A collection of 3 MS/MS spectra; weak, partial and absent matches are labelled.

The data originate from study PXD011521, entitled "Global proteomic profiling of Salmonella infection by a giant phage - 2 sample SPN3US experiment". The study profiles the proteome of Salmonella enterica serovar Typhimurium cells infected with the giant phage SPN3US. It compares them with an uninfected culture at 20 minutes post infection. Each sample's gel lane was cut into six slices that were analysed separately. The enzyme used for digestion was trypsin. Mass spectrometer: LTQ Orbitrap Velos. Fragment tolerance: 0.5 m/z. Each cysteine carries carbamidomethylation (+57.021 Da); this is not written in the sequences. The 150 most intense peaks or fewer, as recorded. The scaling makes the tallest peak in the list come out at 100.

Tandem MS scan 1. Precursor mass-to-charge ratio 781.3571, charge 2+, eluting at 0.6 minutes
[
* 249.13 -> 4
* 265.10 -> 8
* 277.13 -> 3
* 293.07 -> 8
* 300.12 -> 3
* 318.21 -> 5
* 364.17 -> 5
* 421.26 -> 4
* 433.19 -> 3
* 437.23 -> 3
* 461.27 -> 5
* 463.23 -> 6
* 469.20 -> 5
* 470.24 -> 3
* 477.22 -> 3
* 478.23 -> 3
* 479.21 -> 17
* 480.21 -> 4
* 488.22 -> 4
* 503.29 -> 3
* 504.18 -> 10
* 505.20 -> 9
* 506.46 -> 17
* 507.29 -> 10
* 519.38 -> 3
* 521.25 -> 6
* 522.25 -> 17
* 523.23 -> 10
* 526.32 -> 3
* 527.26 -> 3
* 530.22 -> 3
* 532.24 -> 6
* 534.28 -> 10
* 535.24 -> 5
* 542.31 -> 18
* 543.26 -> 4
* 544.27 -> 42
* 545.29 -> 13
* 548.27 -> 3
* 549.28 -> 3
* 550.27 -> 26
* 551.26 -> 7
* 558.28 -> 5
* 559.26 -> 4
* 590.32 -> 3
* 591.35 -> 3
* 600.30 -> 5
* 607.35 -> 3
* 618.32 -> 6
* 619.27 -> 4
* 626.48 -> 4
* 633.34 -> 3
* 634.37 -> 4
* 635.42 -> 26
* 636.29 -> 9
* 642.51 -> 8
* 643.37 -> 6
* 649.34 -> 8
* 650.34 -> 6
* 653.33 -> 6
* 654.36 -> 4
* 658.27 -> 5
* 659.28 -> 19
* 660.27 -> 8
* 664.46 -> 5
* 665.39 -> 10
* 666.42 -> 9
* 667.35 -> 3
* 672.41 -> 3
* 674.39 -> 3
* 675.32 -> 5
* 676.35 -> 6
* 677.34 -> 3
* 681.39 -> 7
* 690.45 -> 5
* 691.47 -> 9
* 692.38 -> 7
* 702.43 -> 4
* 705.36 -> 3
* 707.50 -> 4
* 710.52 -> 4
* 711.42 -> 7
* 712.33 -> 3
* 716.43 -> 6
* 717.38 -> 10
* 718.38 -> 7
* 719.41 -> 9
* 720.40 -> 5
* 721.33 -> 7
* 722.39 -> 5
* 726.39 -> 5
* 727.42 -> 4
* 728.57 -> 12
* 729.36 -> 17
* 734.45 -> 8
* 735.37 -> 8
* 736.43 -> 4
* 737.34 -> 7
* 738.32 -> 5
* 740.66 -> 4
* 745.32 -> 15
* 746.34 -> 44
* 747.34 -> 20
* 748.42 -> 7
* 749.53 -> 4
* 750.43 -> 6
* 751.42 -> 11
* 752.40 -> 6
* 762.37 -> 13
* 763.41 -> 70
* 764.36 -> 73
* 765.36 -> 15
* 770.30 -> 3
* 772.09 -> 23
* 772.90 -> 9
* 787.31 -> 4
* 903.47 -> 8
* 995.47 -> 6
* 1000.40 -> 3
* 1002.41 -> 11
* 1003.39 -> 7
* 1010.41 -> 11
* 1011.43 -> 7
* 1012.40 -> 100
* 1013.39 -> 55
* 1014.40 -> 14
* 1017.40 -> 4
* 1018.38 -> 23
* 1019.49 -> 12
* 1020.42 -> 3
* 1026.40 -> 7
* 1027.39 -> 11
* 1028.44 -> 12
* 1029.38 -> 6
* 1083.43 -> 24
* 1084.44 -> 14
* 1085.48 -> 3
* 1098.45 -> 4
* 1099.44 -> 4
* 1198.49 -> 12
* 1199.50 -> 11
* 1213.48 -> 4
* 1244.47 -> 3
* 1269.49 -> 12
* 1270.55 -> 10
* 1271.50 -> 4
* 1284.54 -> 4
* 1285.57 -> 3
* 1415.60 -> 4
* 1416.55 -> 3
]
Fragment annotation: nothing assigned
Candidate: no reliable match

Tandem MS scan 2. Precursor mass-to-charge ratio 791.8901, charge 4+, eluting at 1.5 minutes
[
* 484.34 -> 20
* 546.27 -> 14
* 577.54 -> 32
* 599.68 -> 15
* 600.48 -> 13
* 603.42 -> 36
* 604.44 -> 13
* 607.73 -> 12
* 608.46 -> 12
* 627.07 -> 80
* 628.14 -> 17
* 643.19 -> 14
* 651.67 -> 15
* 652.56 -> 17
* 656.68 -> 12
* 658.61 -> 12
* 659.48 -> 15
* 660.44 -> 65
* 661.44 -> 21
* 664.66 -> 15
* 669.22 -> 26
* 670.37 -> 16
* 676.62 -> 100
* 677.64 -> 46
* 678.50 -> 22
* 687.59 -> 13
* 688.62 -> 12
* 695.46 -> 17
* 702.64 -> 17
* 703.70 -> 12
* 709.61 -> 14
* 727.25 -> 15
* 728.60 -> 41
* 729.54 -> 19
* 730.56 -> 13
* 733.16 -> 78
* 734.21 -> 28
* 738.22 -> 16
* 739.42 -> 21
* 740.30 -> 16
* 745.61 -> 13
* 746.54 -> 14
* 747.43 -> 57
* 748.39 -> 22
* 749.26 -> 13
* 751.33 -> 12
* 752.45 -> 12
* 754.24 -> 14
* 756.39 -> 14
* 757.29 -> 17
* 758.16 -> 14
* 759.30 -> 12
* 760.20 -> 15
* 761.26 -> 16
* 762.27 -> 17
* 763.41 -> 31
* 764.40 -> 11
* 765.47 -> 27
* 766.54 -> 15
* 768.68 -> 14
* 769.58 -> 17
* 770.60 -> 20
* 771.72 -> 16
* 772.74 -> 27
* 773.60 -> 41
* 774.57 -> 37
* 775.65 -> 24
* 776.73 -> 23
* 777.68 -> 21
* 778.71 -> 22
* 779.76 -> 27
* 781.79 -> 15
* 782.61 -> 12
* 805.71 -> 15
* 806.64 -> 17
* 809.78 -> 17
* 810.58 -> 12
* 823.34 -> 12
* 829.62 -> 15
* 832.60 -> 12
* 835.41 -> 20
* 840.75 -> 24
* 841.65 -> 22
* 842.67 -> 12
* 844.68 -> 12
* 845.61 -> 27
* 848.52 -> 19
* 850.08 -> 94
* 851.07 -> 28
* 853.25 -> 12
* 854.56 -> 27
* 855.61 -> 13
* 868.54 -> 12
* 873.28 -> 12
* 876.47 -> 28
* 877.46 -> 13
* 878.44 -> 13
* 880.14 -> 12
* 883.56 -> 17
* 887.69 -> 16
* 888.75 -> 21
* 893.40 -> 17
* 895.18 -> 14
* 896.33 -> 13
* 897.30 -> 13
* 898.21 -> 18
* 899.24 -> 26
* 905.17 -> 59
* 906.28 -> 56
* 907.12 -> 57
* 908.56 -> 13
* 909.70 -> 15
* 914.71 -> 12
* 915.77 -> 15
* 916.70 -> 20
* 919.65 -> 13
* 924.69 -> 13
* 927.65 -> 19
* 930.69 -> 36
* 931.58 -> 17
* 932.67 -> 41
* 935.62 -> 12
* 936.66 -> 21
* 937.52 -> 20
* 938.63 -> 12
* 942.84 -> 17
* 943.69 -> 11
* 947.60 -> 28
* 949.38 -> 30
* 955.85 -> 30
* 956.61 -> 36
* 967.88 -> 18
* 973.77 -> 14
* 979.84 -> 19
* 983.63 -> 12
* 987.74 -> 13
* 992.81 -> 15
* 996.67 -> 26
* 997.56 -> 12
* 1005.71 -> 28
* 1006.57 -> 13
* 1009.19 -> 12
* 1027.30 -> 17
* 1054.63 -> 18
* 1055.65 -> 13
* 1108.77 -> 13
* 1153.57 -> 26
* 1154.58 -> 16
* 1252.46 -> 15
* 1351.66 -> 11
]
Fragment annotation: 546.27 y5 | 603.42 y6 | 660.44 y7 | 747.43 y8 | 876.47 y9 | 947.60 y10 | 728.60 y14^2 | 850.08 y16^2 | 1005.71 y19^2 | 484.34 b5 | 604.44 y6+i | 661.44 y7+i | 748.39 y8+i | 877.46 y9+i
Candidate: AVEAIDAGQEAVVVLDQTPFYAESGGQVGDK as its M+1 isotope (prob. 0.40); or AVEAINAGQEAVVVLDQTPFYAESGGQVGDK as its M+2 isotope (prob. 0.25); or AVEAIN[Deamidated]AGQEAVVVLDQTPFYAESGGQVGDK as its M+1 isotope (prob. 0.15); or AVEAINAGQEAVVVLDQ[Deamidated]TPFYAESGGQVGDK as its M+1 isotope (prob. 0.05)

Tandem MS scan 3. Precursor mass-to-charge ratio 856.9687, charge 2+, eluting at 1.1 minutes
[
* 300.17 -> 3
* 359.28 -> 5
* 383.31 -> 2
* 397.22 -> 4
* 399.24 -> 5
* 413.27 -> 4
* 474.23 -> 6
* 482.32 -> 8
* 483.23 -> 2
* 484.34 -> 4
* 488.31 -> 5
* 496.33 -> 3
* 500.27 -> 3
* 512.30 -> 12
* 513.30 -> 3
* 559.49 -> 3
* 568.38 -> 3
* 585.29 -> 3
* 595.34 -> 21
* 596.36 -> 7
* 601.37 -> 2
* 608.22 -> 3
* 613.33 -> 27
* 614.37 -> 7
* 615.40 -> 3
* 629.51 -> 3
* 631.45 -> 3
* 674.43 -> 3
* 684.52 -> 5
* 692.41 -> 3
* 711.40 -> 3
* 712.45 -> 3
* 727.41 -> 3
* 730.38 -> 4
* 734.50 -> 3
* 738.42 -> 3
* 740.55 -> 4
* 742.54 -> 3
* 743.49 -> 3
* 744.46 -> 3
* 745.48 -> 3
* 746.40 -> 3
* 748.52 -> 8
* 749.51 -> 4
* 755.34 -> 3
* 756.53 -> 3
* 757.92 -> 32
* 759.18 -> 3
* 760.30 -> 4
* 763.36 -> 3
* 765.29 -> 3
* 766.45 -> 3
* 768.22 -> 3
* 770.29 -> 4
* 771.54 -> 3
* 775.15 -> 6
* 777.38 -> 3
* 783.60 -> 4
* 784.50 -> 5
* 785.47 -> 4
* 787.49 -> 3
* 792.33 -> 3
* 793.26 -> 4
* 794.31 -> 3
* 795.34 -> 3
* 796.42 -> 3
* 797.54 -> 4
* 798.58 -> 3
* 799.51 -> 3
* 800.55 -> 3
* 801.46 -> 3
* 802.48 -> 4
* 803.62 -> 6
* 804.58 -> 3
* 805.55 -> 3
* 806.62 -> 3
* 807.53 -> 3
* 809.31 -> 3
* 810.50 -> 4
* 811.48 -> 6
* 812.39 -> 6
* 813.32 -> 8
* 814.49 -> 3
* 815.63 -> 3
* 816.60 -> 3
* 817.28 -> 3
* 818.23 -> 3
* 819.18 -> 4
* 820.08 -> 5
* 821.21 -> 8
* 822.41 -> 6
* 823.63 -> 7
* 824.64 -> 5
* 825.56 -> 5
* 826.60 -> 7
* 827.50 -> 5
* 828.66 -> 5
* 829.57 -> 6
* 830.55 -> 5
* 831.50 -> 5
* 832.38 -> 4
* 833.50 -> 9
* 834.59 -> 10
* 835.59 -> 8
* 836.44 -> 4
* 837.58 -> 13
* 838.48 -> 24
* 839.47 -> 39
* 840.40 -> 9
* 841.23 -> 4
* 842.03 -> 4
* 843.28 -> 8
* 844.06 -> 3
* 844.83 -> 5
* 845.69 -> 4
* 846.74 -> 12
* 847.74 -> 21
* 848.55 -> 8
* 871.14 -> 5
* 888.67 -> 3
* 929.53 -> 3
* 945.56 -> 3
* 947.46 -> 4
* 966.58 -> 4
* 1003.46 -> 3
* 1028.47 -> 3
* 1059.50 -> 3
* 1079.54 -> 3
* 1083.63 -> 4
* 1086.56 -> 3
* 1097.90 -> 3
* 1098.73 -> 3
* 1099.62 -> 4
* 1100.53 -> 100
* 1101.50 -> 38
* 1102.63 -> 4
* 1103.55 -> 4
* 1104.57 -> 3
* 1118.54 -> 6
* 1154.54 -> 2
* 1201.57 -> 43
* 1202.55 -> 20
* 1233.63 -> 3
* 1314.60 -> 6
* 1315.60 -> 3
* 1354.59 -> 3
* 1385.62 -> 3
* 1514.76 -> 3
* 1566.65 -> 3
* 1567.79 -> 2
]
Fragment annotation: nothing assigned
Candidate: no reliable match